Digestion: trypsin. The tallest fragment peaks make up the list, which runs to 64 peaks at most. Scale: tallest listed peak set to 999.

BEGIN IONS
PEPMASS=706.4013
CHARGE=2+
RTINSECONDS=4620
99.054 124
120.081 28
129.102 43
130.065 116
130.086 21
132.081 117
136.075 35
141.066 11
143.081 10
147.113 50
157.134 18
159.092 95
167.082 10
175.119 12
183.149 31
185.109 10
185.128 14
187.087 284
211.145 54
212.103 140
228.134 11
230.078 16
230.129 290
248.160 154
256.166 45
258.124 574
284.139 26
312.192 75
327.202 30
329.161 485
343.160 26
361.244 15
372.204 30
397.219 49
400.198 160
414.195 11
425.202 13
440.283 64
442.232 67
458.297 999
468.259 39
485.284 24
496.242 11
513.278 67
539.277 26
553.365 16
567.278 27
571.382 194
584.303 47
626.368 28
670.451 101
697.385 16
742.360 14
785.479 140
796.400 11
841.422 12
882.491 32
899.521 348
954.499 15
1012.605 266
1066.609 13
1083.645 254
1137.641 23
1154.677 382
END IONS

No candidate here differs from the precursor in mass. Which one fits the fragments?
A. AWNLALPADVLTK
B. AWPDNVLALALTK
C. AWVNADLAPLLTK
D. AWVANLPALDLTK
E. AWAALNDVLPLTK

Select E (AWAALNDVLPLTK).

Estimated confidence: 99%
Fragment assignments:
y4: 458.30
b2: 258.12
b3: 329.16
y11: 1154.68
y8: 899.52
a2: 230.13
y9: 1012.61
y10: 1083.65
y5: 571.38
b4: 400.20
y2: 248.16
y7: 785.48
y6: 670.45
W immonium: 159.09
int PLT: 312.19
int LNDV: 442.23
b5: 513.28
y4-18: 440.28
int LP: 211.15
y1: 147.11
int AAL: 256.17
y1-18: 129.10
y8-17: 882.49
int LP-28: 183.15
a4: 372.20
int LND: 343.16
a5: 485.28
y1-17: 130.09
int AL-28: 157.13
int ND: 230.08
y3: 361.24
b9: 954.50
int AL: 185.13
b7: 742.36
y10-17: 1066.61
b8: 841.42
int LN: 228.13
int AA: 143.08